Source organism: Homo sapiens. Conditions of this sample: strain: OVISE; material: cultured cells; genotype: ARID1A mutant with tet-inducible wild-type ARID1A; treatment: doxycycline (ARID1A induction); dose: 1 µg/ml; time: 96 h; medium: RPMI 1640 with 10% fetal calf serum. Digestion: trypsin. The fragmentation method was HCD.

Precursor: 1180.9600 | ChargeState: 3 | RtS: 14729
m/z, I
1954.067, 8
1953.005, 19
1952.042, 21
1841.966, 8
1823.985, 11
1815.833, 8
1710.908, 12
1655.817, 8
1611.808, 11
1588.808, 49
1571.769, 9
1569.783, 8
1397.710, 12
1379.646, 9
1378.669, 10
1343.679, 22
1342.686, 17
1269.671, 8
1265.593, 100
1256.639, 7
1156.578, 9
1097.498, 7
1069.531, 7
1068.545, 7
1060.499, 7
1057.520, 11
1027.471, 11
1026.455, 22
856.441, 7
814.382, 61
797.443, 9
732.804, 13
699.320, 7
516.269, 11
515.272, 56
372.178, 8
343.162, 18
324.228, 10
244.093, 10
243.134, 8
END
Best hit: LEEVFSATLAHVNSLVLQPLLPAAPDPSDPWGR with an M+1 precursor - 0.90
Formula: C162H251N41O48
Intensity explained: 60%
Backbone bonds with an ion: 11 of 32
Protein: ALS2 C-terminal-like protein (ALS2CL, Q60I27)
Taxon: Homo sapiens
Residues the ladder does not order: L1-E2, V4-V16, P19-L20, P22-A23, P25-D26, P27-D29, P30-R33
Annotated peaks:
| m/z | ion |
|---|---|
| 243.134 | b2 |
| 324.228 | int PLL |
| 372.178 | b3 |
| 515.272 | y4 |
| 699.320 | y6-H2O |
| 814.382 | y7 |
| 1026.455 | y9 |
| 1097.498 | y10 |
| 1265.593 | y12 |
| 1378.669 | y13 |
| 1571.769 | y15-NH3 |
| 1588.808 | y15 |
| 1710.908 | b16 |
| 1823.985 | b17 |
| 1952.042 | b18 |